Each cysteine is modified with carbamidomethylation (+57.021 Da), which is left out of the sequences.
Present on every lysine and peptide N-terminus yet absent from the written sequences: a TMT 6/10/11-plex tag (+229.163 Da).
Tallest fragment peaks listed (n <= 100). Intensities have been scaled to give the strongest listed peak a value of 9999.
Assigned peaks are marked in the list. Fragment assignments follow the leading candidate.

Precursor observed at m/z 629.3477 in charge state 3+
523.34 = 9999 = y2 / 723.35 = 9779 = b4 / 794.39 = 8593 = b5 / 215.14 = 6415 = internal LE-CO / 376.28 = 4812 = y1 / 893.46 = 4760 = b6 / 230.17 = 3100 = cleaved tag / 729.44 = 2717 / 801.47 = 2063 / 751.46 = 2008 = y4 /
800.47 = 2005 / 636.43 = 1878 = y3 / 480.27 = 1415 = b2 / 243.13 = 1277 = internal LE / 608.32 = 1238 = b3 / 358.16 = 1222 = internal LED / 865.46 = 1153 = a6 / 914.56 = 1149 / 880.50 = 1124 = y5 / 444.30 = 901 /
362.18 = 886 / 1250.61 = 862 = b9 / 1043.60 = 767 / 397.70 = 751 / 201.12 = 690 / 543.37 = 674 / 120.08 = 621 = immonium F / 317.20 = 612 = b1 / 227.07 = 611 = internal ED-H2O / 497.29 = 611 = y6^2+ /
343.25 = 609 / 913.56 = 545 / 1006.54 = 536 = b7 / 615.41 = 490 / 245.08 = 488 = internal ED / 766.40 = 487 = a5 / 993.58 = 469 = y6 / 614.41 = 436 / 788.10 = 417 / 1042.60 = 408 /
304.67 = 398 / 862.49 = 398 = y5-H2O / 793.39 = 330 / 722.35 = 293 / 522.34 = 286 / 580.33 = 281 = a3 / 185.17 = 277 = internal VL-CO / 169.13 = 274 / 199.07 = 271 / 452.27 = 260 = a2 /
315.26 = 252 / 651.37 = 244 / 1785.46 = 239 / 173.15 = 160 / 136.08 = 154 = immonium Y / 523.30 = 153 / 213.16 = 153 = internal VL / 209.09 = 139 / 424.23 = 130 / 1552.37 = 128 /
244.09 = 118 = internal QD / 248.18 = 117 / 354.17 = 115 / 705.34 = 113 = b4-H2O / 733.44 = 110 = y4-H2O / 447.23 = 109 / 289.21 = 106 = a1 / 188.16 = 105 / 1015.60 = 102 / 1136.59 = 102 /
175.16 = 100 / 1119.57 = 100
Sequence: SYQDAVLEDIFK
Estimated probability: 99%
Could also be: nothing close
Mods: only the fixed ones; Molecular formula: C81[13C]8H138N16[15N]2O26; Matched intensity: 77%; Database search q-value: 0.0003; Protein: Peptidyl-prolyl cis-trans isomerase FKBP7 (FKBP7, Q9Y680); Residues: 188-199; Residues the ladder does not order: none

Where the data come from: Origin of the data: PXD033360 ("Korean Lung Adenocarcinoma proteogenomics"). Taxon: Homo sapiens. Recorded for this sample: material: lung tissue; clinical group: never-smoker lung adenocarcinoma without EGFR or ALK alteration; extract: tryptic peptides, high-pH reversed-phase fraction, global proteome; fraction: 11. Digestion protease: trypsin. Spectra were recorded on Q Exactive using HCD fragmentation.